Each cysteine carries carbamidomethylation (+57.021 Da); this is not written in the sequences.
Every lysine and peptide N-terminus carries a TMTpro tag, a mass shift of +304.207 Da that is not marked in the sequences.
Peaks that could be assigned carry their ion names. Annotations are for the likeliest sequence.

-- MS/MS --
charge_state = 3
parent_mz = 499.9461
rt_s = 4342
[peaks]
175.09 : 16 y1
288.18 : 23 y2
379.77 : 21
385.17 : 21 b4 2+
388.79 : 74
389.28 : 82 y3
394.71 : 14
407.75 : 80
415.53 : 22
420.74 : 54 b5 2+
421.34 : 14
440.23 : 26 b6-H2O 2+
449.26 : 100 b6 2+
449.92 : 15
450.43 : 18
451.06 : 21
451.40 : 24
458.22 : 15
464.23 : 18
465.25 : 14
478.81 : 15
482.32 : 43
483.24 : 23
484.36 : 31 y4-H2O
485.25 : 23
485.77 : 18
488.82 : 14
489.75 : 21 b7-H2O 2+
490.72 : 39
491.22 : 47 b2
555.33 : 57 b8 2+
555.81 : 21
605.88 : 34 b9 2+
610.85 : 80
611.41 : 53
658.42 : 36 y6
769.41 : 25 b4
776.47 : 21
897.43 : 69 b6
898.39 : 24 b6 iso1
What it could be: {"ADYDAGVLTLR": "almost certain, 99%"}
Mods: only the fixed ones
Elemental formula: C60[13C]7H109N15[15N]2O21
Calculated mass: 1496.8159 Da
Mass error: +0.3 ppm
Intensity explained: 49%

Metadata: Taxon: Streptomyces formicae. Recorded for this sample: material: whole-cell biomass; medium: SFM agar; time: 5 days growth. Peptides were produced with trypsin as the protease. Acquisition details: instrument Orbitrap Eclipse, fragmentation CID. MS2 resolution: low (0.5 m/z tolerance).